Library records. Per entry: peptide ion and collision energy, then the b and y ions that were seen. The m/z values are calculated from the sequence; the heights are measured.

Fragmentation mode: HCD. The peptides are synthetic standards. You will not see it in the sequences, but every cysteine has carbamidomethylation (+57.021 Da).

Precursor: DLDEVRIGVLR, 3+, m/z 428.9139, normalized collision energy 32
(175.119,11) [y1]
(229.118,5) [b2]
(279.192,1) [y5^2+]
(288.203,2) [y2]
(344.145,1) [b3]
(357.243,4) [y6^2+]
(387.271,1) [y3]
(406.777,30) [y7^2+]
(444.293,7) [y4]
(471.298,27) [y8^2+]
(473.188,1) [b4]
(528.812,100) [y9^2+]
(557.377,6) [y5]
(585.354,3) [y10^2+]
(713.478,1) [y6]
(728.357,1) [b6]

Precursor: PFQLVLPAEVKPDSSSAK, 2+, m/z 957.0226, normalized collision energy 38
(147.113,3) [y1]
(218.150,1) [y2]
(245.128,30) [b2]
(305.182,3) [y3]
(373.187,100) [b3]
(392.214,2) [y4]
(479.246,14) [y5]
(486.271,40) [b4]
(585.340,9) [b5]
(594.273,3) [y6]
(608.314,1) [y12^2+]
(664.856,1) [y13^2+]
(691.326,63) [y7]
(698.424,1) [b6]
(819.421,13) [y8]
(918.489,6) [y9]
(1047.532,2) [y10]
(1118.569,3) [y11]
(1215.622,20) [y12]
(1328.706,6) [y13]
(1427.774,2) [y14]

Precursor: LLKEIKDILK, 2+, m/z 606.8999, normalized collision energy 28
(147.113,22) [y1]
(227.175,15) [b2]
(260.197,9) [y2]
(355.270,4) [b3]
(373.281,14) [y3]
(420.763,3) [b7^2+]
(429.768,2) [y7^2+]
(477.305,3) [b8^2+]
(484.313,15) [b4]
(488.308,9) [y4]
(493.816,100) [y8^2+]
(533.847,3) [b9^2+]
(550.358,38) [y9^2+]
(597.397,10) [b5]
(616.403,13) [y5]
(725.492,3) [b6]
(729.487,23) [y6]
(840.519,26) [b7]
(858.529,50) [y7]
(953.603,14) [b8]
(986.624,50) [y8]
(1066.687,21) [b9]
(1099.708,3) [y9]

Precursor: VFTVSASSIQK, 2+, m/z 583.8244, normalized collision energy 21
(147.113,12) [y1]
(247.144,58) [b2]
(348.192,33) [b3]
(447.260,18) [b4]
(460.756,13) [y9^2+]
(534.290,16) [y10^2+]
(534.292,16) [b5]
(633.357,21) [y6]
(720.389,81) [y7]
(819.457,31) [y8]
(920.505,100) [y9]